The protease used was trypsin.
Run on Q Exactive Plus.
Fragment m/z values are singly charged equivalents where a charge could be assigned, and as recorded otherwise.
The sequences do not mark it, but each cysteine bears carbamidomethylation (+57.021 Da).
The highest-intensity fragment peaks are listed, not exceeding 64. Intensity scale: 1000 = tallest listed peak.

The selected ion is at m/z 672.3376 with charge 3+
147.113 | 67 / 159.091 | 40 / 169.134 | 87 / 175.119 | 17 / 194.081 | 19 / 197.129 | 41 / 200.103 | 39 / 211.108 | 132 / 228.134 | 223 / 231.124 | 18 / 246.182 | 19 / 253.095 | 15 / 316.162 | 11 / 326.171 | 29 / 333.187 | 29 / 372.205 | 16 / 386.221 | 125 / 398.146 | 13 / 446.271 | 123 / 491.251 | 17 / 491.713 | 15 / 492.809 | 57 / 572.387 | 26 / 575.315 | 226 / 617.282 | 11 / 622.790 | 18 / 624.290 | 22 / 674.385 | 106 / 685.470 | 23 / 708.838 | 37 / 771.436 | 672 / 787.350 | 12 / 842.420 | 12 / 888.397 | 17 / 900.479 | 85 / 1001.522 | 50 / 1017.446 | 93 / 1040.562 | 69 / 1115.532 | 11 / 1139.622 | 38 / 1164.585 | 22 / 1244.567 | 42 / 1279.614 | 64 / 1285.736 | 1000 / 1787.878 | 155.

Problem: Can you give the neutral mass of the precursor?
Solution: Neutral mass = 3 × (m/z − 1.00728) = 2013.991 Da.

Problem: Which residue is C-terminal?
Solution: Arginine (R).

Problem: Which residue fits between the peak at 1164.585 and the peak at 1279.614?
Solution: A gap of 115.029 fits aspartate (D), residue mass 115.027.

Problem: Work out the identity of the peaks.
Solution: {"y1 +R": 175.12, "y3 +SA": 333.19, "y4 +I": 446.27, "y5 +E": 575.32, "y6 +V": 674.39, "y7 +P": 771.44, "y7++": 386.22, "y8 +E": 900.48, "y9 +T": 1001.52, "y10 +Y": 1164.59, "y11 +D": 1279.61, "y12++ +H": 708.84, "y15 +WGK": 1787.88, "b2 +VQ": 228.13, "b9": 1115.53, "b10 +E": 1244.57, "b10++": 622.79, "y3-NH3": 316.16, "b2-NH3": 211.11, "internal-PV-CO": 169.13, "internal-PV": 197.13, "internal-EPV": 326.17, "internal-WGK": 372.21, "W immonium": 159.09}

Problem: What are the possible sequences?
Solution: VQWGKHDYTEPVEISAR
Probability: 0.99